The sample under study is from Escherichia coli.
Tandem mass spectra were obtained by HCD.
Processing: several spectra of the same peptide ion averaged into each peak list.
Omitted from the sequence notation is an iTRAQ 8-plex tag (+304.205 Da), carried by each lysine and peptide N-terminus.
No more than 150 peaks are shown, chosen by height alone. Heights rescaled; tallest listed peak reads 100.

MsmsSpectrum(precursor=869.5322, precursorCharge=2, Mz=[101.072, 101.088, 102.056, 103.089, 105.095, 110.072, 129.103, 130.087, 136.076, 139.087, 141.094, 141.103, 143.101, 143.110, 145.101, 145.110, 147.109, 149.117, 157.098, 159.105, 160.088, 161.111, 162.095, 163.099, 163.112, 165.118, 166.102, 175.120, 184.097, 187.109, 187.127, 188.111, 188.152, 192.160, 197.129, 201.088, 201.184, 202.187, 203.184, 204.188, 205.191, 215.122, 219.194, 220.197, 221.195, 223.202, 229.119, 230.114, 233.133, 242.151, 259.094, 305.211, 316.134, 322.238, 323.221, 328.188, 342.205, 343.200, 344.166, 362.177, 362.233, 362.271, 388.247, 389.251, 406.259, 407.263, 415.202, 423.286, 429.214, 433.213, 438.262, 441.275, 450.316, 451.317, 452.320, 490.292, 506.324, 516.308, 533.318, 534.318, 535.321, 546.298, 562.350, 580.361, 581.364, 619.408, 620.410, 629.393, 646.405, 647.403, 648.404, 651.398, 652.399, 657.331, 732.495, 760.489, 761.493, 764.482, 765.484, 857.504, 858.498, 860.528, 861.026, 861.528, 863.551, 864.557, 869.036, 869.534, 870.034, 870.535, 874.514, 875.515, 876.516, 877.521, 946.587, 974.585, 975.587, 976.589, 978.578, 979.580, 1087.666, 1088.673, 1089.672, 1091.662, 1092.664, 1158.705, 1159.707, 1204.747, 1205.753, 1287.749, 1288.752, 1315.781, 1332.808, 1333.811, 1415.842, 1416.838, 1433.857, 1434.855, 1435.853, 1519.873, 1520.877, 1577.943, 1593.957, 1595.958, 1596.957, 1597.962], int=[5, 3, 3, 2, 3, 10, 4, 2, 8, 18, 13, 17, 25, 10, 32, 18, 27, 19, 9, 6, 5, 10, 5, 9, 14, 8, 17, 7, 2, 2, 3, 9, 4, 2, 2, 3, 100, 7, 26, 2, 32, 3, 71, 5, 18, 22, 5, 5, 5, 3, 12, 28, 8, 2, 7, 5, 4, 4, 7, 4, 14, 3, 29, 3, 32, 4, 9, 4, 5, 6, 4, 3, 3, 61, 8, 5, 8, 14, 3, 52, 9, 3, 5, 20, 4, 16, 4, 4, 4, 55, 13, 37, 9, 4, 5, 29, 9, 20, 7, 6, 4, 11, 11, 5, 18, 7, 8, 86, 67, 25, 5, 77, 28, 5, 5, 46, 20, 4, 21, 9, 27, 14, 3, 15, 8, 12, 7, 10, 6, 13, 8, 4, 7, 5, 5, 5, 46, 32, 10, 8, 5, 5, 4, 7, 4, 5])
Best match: TQLIDVIAEK (confidence 0.99)
Chemical formula: C64[13C]14H136N18[15N]2O23; Theoretical neutral mass: 1737.0498 Da; Matched intensity: 54%; From protein: DNA-binding protein HU-alpha (hupA, P0ACF0); Protein positions: 4-13; Organism: Escherichia coli
Annotated peaks: 101.072 imm Q, 102.056 imm E, 201.088 int(AE), 229.119 int(ID), 242.151 int(QL), 305.211 intact tag, 328.188 int(IDV), 342.205 int(LID), 406.259 b1+, 407.263 b1+ M+1, 441.275 int(LIDV), 451.317 y1+, 452.320 y1+ M+1, 506.324 a2+, 516.308 b2-H2O+, 534.318 b2+, 535.321 b2+ M+1, 562.350 y2-H2O+, 580.361 y2+, 581.364 y2+ M+1, 619.408 a3+, 620.410 a3+ M+1, 629.393 b3-H2O+, 647.403 b3+, 648.404 b3+ M+1, 651.398 y3+, 652.399 y3+ M+1, 732.495 a4+, 760.489 b4+, 761.493 b4+ M+1, 764.482 y4+, 765.484 y4+ M+1, 857.504 b5-H2O+, 858.498 b5-H2O+ M+1, 860.528 parent-H2O++, 861.026 parent-H2O++ M+1, 861.528 parent-H2O++ M+2, 863.551 y5+, 864.557 y5+ M+1, 869.534 parent++, 870.034 parent++ M+1, 870.535 parent++ M+2, 875.515 b5+, 876.516 b5+ M+1, 877.521 b5+ M+2, 946.587 a6+, 974.585 b6+, 975.587 b6+ M+1, 976.589 b6+ M+2, 978.578 y6+, 979.580 y6+ M+1, 1087.666 b7+, 1088.673 b7+ M+1, 1089.672 b7+ M+2, 1091.662 y7+, 1092.664 y7+ M+1, 1158.705 b8+, 1159.707 b8+ M+1, 1204.747 y8+, 1205.753 y8+ M+1, 1287.749 b9+, 1288.752 b9+ M+1, 1315.781 y9-NH3+, 1332.808 y9+, 1333.811 y9+ M+1